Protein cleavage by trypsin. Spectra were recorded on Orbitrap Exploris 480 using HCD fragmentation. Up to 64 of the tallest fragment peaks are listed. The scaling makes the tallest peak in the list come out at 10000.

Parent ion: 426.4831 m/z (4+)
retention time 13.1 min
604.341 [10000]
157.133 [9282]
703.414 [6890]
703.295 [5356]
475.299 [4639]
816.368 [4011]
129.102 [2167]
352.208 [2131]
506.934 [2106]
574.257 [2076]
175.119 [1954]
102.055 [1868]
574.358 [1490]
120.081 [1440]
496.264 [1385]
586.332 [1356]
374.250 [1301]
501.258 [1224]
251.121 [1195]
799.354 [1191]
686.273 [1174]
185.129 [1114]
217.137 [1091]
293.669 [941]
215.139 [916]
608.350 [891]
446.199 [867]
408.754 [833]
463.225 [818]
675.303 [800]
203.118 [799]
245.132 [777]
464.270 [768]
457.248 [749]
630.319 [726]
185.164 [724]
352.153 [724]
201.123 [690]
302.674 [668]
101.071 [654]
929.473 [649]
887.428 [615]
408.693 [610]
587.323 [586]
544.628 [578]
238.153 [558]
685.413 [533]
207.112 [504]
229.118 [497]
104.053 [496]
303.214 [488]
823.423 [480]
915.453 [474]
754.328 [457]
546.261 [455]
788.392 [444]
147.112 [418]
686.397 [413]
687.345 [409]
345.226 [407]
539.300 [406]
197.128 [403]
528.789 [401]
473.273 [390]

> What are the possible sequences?
1. AIDRSSQEIVETAKR: 99%

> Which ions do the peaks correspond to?
101.071 imm Q, 102.055 imm E, 157.133 a2, 175.119 y1, 185.129 b2, 201.123 int ID-28, 229.118 int ID, 238.153 y4^2, 293.669 y5-18^2, 302.674 y5^2, 303.214 y2, 352.208 y6^2, 374.250 y3, 408.754 y7^2, 446.199 int DRSS, 464.270 y8-18^2, 473.273 y8^2, 475.299 y4, 506.934 y13^3, 528.789 y9-17^2, 544.628 y14^3, 586.332 y5-18, 604.341 y5, 630.319 b6, 703.414 y6, 887.428 b8